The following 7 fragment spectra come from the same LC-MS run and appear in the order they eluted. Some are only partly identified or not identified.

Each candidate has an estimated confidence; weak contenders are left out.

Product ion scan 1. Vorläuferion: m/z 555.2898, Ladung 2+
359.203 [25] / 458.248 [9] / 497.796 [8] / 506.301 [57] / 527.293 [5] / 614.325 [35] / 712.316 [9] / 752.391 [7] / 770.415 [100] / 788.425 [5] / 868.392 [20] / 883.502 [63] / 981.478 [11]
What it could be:
  KLGVSVS[Phospho]PSR, probability 0.90
  KLGVS[Phospho]VSPSR, probability 0.05
Positional isomers that this scan does not fully resolve.
Calculated mass: 1108.5642 Da
Source protein: Zinc finger CCCH domain-containing protein 18 (ZC3H18, Q86VM9)
Observed mass: 1108.565 Da
Fragment assignments for the first candidate: 359.203 (y3) | 506.301 (precursor-H3PO4^2) | 527.293 (y5-H3PO4) | 614.325 (y6-H3PO4) | 712.316 (y6) | 770.415 (y8-H3PO4) | 868.392 (y8) | 883.502 (y9-H3PO4) | 981.478 (y9)

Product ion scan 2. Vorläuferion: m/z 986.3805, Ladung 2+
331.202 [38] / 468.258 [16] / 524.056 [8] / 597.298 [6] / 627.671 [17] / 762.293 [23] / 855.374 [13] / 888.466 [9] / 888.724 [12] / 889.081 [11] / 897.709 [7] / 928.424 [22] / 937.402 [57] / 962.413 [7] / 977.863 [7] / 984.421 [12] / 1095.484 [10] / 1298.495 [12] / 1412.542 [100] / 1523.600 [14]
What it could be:
  YGLQDS[Phospho]DEEEEEHPSK, probability 0.90
Calculated mass: 1970.7419 Da
Source protein: Nuclear pore complex protein Nup98-Nup96 (NUP98, P52948)
Observed mass: 1970.746 Da
Fragment assignments: 331.202 (y3) | 468.258 (y4) | 597.298 (y5) | 855.374 (y7) | 937.402 (precursor-H3PO4^2) | 977.863 (precursor-NH3^2) | 984.421 (y8) | 1412.542 (y12-H3PO4)

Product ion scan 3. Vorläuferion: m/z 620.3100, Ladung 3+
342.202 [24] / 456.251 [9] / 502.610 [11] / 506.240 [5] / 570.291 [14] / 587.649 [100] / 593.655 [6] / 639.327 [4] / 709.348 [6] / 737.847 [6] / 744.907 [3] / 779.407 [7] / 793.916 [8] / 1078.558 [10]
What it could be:
  SVS[Phospho]PLRPETEARPPSR, probability 0.70
  S[Phospho]VSPLRPETEARPPSR, probability 0.20
Positional isomers that this scan does not fully resolve.
Source protein: Isoform 2 of Synaptopodin (SYNPO, Q8N3V7-2)
Observed mass: 1857.908 Da
Fragment assignments for the first candidate: 342.202 (y6^2) | 456.251 (y4) | 502.610 (y13^3) | 570.291 (y10^2) | 587.649 (precursor-H3PO4^3) | 639.327 (y11-H2O^2) | 744.907 (y13-NH3^2) | 793.916 (b15-H3PO4^2) | 1078.558 (b10-H3PO4)

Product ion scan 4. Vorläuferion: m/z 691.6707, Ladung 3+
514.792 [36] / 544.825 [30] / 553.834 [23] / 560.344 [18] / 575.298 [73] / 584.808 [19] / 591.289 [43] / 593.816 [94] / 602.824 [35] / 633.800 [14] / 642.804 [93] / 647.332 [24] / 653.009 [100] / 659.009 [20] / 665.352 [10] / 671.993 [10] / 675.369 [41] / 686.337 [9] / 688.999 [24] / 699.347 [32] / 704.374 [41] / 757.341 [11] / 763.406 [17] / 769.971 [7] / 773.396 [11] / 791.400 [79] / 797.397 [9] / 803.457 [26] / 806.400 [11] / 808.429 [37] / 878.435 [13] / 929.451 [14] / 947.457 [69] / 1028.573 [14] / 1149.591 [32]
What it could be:
  RYPSSISSS[Phospho]PQKDLTQAK, probability 0.85
Calculated mass: 2071.9939 Da
Source protein: Ubiquitin-associated protein 2-like (UBAP2L, Q14157)
Observed mass: 2071.990 Da
Fragment assignments: 514.792 (y9^2) | 560.344 (y5) | 591.289 (b5) | 659.009 (precursor-H3PO4^3) | 675.369 (y6) | 704.374 (b6) | 757.341 (b13^2) | 763.406 (a7) | 773.396 (b7-H2O) | 791.400 (b7) | 803.457 (y7) | 878.435 (b8) | 947.457 (b9-H3PO4) | 1028.573 (y9)

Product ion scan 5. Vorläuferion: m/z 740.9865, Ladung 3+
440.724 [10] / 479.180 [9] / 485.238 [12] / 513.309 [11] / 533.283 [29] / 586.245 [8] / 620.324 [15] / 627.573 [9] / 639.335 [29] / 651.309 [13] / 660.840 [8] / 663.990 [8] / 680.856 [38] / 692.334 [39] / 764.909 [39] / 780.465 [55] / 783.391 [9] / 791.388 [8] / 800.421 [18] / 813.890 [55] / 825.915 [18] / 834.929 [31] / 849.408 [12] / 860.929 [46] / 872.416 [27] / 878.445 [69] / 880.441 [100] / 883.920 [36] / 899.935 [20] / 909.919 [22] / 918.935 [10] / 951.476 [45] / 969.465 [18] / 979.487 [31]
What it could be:
  DGPSS[Phospho]APAT[Phospho]PTKAPYSPTTSK, probability 0.75
  DGPS[Phospho]SAPAT[Phospho]PTKAPYSPTTSK, probability 0.20
Positional isomers that this scan does not fully resolve.
Source protein: Deubiquitinating protein VCPIP1 (VCPIP1, Q96JH7)
Observed mass: 2219.938 Da
Fragment assignments for the first candidate: 440.724 (y8^2) | 620.324 (y6) | 639.335 (y12^2) | 680.856 (y13-H3PO4^2) | 764.909 (y15-H3PO4^2) | 783.391 (y7) | 800.421 (y16-H3PO4^2) | 813.890 (y15^2) | 849.408 (y16^2) | 880.441 (y8) | 883.920 (y17-H3PO4^2) | 951.476 (y9)

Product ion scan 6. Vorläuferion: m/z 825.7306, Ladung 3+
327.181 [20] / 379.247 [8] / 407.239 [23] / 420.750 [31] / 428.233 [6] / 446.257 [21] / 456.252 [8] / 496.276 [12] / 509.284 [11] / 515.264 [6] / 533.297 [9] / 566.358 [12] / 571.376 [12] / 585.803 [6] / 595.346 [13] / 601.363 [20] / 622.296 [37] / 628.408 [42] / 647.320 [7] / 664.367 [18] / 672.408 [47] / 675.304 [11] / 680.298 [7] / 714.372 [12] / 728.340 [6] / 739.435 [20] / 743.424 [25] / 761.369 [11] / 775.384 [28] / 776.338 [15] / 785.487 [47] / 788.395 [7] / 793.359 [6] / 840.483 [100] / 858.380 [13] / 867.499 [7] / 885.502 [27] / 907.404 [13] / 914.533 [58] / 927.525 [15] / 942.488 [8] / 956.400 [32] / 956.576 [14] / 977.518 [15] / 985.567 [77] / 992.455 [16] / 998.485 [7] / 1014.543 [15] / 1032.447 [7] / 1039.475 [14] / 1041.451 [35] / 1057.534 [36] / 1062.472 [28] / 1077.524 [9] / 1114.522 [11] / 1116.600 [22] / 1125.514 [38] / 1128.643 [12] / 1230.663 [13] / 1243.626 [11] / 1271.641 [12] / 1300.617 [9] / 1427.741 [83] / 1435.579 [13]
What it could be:
  VHGLPTTS[Phospho]PSGMNMAELAQQVVK, probability 0.45
  VHGLPTTSPS[Phospho]GMNMAELAQQVVK, probability 0.20
  VHGLPTT[Phospho]SPSGMNMAELAQQVVK, probability 0.15
  VHGLPT[Phospho]TSPSGMNMAELAQQVVK, probability 0.10
Positional isomers that this scan does not fully resolve.
Source protein: Transcription factor EB (TFEB, P19484)
Observed mass: 2474.170 Da
Fragment assignments for the first candidate: 379.247 (a4) | 407.239 (b4) | 601.363 (y5) | 672.408 (y6) | 680.298 (b13^2) | 785.487 (y7) | 914.533 (y8) | 985.567 (y9) | 1039.475 (b10-H2O) | 1116.600 (y10) | 1230.663 (y11)

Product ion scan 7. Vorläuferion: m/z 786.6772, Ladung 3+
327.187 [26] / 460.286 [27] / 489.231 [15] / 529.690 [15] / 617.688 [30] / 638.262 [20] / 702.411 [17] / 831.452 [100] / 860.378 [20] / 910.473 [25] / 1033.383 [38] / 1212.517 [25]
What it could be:
  [Gln->pyro-Glu]-QRYDENEDLS[Phospho]DVEEIVSVR, probability 0.60
Observed mass: 2357.010 Da
Fragment assignments: 460.286 (y4) | 702.411 (y6) | 831.452 (y7) | 1033.383 (b8)

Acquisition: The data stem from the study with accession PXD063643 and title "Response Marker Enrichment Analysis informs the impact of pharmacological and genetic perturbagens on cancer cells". The sample material stems from Homo sapiens. This study builds and validates an enrichment method, Response Marker Enrichment Analysis, for inferring the effects of drugs on cancer cells from proteomics data. In this phosphoproteomics set, three acute myeloid leukaemia cell lines (P31/FUJ, MV4-11, HL-60) were treated with cytarabine for 2, 6 or 24 hours or left as controls, in triplicate, to build compound activity marker signatures. Experimental condition: strain: P31/FUJ; material: acute myeloid leukaemia cell line cells; health: acute myeloid leukaemia; extract: phosphopeptide enrichment (TiO2). The digest was prepared with trypsin. The peptides were measured on Q Exactive.